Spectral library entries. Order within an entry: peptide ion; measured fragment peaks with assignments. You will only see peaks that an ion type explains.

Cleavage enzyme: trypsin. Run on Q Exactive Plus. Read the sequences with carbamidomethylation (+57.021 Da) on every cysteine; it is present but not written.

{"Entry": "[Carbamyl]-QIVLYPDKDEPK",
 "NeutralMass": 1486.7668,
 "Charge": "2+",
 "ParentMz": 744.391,
 "peakList": {"129.102": [12, "y1-H2O"],"130.086": [6, "y1-NH3"],"136.076": [7, "Y immonium"],"144.077": [16, "a1"],"147.112": [10, "y1"],"172.071": [100, "b1"],"213.159": [8, "int IV"],"244.129": [9, "int DK"],"244.164": [19, "y2"],"285.155": [79, "b2"],"341.180": [8, "int PDK"],"355.197": [9, "y3-H2O"],"356.228": [7, "a3"],"367.195": [9, "b3-NH3"],"384.224": [52, "b3"],"456.207": [4, "int PDKD"],"488.233": [3, "y4"],"497.306": [11, "b4"],"585.249": [19, "int PDKDE"],"616.328": [17, "y5"],"810.396": [6, "y7-H2O"],"828.407": [51, "y7"],"991.469": [35, "y8"],"1104.552": [31, "y9"],"1203.626": [22, "y10"]}}
Probability: 90%

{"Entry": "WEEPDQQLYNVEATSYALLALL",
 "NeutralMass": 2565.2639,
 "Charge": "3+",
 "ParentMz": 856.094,
 "peakList": {"185.128": [48, "int AL"],"186.123": [25, "int NV-CO"],"214.119": [19, "int NV"],"227.175": [21, "y2-H2O"],"245.186": [83, "y2"],"278.113": [47, "int YN"],"288.134": [20, "a2"],"298.211": [15, "y3-H2O"],"316.128": [65, "b2"],"341.145": [21, "int PDQ"],"445.171": [65, "b3"],"469.203": [22, "int PDQQ"],"657.252": [19, "b5"],"785.312": [47, "b6"],"896.345": [26, "b7-NH3"],"913.368": [99, "b7"],"1026.445": [100, "b8"],"1189.516": [71, "b9"],"1303.563": [22, "b10"],"1402.621": [18, "b11"],"1531.687": [17, "b12"]}}
Probability: 99%

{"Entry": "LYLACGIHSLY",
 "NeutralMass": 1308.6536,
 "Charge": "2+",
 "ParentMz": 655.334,
 "peakList": {"110.071": [19, "H immonium"],"133.043": [7, "C(cam) immonium"],"136.075": [74, "Y immonium"],"182.081": [7, "y1"],"225.098": [8, "int HS"],"249.159": [100, "a2"],"277.154": [57, "b2"],"338.182": [4, "int IHS"],"390.236": [8, "b3"],"468.202": [4, "int CGIH"],"501.246": [4, "y4-H2O"],"519.253": [21, "y4"],"849.387": [10, "y7"],"902.419": [7, "y8-H2O"],"920.423": [18, "y8"],"1033.507": [21, "y9"]}}
Probability: 99%